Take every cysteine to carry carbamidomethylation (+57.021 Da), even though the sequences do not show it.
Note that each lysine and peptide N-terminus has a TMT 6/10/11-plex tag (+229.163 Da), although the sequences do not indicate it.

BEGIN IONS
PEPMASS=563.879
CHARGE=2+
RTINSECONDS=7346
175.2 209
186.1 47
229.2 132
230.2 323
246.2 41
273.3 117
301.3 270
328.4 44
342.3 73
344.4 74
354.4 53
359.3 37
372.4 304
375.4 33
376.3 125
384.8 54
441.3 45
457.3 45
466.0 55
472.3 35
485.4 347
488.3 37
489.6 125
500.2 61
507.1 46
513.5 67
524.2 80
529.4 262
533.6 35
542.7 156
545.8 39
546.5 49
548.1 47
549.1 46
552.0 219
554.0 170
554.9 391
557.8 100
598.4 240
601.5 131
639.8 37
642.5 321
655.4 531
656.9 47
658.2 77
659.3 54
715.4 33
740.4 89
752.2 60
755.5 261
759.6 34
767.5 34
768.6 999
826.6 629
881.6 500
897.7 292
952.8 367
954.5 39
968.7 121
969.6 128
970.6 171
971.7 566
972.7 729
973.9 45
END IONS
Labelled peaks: 175.2 y1, 246.2 y2, 359.3 y3, 529.4 y5, 642.5 y6, 755.5 y7, 826.6 y8, 301.3 b1, 372.4 b2, 485.4 b3, 598.4 b4, 655.4 b5, 768.6 b6, 881.6 b7, 952.8 b8, 229.2 y2-17, 342.3 y3-17, 354.4 b2-18, 273.3 a1, 344.4 a2, 457.3 a3, 554.9 parent-18^2+
Match: AALLGLIAR [0.99]
Modified residues: only the fixed ones; Chemical formula: C49[13C]4H96N13[15N]O12; Theoretical neutral mass: 1125.7437 Da; Intensity explained: 57%; Bonds covered: 8 of 8; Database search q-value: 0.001; Protein match: ATP-dependent RNA helicase DOB1 (PAPYR_3085, A0ABQ8UNS2); Organism: Paratrimastix pyriformis

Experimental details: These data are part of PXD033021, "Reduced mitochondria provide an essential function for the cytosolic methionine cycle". The biological material was derived from Paratrimastix pyriformis. The sample: material: cells; tmt channels: differential centrifugation subcellular fractions (LOPIT). Enzymatic digestion was performed using trypsin. Fragmentation by CID; spectra measured on Orbitrap Fusion. Expect fragment mass errors of up to 0.5 m/z.